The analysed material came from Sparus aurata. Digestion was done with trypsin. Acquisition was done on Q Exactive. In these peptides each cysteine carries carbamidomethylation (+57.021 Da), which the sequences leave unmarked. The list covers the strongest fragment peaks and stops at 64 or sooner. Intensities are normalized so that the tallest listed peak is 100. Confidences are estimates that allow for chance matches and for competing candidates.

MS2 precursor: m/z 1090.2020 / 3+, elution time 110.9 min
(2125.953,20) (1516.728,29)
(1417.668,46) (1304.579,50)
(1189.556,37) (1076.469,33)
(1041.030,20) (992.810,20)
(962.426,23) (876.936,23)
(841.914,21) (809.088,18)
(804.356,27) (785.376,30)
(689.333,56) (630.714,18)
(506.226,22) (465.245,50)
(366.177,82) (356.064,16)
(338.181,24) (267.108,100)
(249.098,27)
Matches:
- (ac)-SHVVVDNPHGLDQQLAVLDLNSADGQGGGTGR, probable, 90%
Modified residues: acetylation on the N-terminus; Calculated monoisotopic mass: 3267.5868 Da; Precursor error: -0.8 ppm; Explained intensity: 80%; Bond coverage: 11 of 31; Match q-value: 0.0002; From protein: RNA helicase (LOC115587515, A0A671TVN7); Taxon: Sparus aurata
Explained peaks:
(2125.953,20) [?] (1516.728,29) [y16]
(1417.668,46) [y15] (1304.579,50) [y14]
(1189.556,37) [y13] (1076.469,33) [y12]
(1041.030,20) [?] (992.810,20) [?]
(962.426,23) [y11] (876.936,23) [b16++]
(841.914,21) [?] (809.088,18) [?]
(804.356,27) [y9] (785.376,30) [y17-H2O++]
(689.333,56) [y8] (630.714,18) [?]
(506.226,22) [?] (465.245,50) [b4]
(366.177,82) [b3] (356.064,16) [?]
(338.181,24) [a3] (267.108,100) [b2]
(249.098,27) [b2-H2O]